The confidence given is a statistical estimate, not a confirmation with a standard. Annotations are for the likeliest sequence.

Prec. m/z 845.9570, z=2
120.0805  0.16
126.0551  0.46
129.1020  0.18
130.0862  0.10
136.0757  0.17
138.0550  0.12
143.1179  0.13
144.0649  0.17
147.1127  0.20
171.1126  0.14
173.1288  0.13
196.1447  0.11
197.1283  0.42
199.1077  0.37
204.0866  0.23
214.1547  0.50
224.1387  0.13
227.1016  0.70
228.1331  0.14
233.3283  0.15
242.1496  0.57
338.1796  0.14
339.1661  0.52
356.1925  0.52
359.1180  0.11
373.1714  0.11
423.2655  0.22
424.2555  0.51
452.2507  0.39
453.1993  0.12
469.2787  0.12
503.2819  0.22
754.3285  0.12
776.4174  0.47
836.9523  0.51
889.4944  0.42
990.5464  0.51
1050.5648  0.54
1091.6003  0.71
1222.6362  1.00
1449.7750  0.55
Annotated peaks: 147.1127: y1, 503.2819: y4, 776.4174: y7, 889.4944: y8, 990.5464: y9, 1091.6003: y10, 1222.6362: y11, 242.1496: b2, 356.1925: b3, 469.2787: b4, 129.1020: y1-H2O, 130.0862: y1-NH3, 373.1714: y3-NH3, 224.1387: b2-H2O, 338.1796: b3-H2O, 339.1661: b3-NH3, 452.2507: b4-NH3, 214.1547: a2, 836.9523: p-H2O 2+, 228.1331: internal LN
ID: QLNIMTTLTTAIQDK, 0.99
Modified residues: none
Theoretical neutral mass: 1689.8971 Da
Error: +1.4 ppm
Bond coverage: 9 of 14
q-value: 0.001
Measured neutral mass: 1689.899 Da

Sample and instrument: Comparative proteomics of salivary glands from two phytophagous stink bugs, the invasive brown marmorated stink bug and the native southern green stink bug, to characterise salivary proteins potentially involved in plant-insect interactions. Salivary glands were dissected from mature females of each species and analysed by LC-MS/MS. Salivary glands of four mature females per species dissected, sonicated in extraction buffer, centrifuged; reduced, alkylated, 2D Clean-Up Kit, in-solution trypsin digestion; nanoLC-ESI Q Exactive Plus, positive mode. Experimental condition: material: salivary glands (mature females); extract: soluble protein, trypsin digest. Peptides were generated by digestion with trypsin. The measurements were made on Q Exactive Plus.